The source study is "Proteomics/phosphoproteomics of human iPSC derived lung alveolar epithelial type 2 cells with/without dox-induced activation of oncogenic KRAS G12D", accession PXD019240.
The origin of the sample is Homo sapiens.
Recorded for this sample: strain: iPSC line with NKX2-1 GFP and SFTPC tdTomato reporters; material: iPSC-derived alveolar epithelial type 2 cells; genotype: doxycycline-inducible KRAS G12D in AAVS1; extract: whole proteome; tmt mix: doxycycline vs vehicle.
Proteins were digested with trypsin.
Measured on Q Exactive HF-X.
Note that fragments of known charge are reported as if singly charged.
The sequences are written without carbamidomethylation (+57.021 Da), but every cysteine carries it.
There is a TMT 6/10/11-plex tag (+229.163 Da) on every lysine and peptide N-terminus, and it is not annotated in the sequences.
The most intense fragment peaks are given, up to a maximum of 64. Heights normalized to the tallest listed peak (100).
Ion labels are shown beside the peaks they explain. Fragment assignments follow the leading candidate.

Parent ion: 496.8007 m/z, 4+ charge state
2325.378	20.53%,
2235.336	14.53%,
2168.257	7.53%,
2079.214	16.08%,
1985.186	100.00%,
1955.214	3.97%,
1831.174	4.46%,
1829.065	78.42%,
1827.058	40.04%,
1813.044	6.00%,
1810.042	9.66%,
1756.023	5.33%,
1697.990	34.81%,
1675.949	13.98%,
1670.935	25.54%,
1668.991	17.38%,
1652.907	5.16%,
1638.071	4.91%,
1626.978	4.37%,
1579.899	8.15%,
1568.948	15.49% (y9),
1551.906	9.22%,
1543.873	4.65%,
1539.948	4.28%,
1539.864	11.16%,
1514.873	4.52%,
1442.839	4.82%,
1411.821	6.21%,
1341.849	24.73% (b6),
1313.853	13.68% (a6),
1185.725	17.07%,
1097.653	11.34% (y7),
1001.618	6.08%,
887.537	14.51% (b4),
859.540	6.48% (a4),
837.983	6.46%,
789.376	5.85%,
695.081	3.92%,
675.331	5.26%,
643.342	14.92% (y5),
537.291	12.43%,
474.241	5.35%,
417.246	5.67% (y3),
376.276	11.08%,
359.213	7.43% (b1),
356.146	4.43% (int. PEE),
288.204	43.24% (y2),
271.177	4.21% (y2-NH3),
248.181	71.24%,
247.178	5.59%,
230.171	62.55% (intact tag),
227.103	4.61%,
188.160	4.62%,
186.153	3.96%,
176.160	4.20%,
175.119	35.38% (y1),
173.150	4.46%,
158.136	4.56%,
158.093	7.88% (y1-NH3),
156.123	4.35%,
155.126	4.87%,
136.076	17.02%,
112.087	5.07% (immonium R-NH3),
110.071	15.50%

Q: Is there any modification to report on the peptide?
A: No reportable modification.

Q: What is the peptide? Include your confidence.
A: EGKNPKPEELR [99%]

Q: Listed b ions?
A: b1, b4 and b6.